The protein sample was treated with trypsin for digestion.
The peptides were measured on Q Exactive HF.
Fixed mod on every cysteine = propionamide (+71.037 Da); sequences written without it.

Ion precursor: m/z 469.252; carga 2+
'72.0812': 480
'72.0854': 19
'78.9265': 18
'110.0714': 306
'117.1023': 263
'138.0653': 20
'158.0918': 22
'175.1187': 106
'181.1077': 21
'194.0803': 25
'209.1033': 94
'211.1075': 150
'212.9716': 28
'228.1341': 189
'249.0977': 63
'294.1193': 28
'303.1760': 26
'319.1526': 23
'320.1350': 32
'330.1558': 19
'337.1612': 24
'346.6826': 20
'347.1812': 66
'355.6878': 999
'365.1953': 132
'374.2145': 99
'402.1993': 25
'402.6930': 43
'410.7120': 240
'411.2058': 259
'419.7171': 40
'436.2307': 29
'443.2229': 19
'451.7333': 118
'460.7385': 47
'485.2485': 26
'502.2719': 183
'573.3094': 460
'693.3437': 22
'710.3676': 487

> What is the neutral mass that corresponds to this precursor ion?
M = (m/z − 1.00728) × 2 = 936.489 Da.

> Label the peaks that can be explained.
mz,ion
72.08,V immonium
110.07,H immonium
158.09,y1-NH3
175.12,y1
181.11,internal HA-CO
209.10,internal HA
211.11,b2-NH3
228.13,b2
303.18,y2
337.16,internal QHA
347.18,b3-H2O
355.69,y6²⁺
365.20,b3
374.21,y3
411.21,y7-NH3²⁺
419.72,y7²⁺
436.23,b4
460.74,precursor-NH3²⁺
485.25,y4-NH3
502.27,y4
573.31,y5
693.34,y6-NH3
710.37,y6

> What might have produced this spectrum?
VQHAQAQR
Posterior probability: 0.99
Could also be: none close

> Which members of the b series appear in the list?
b2, b3 and b4.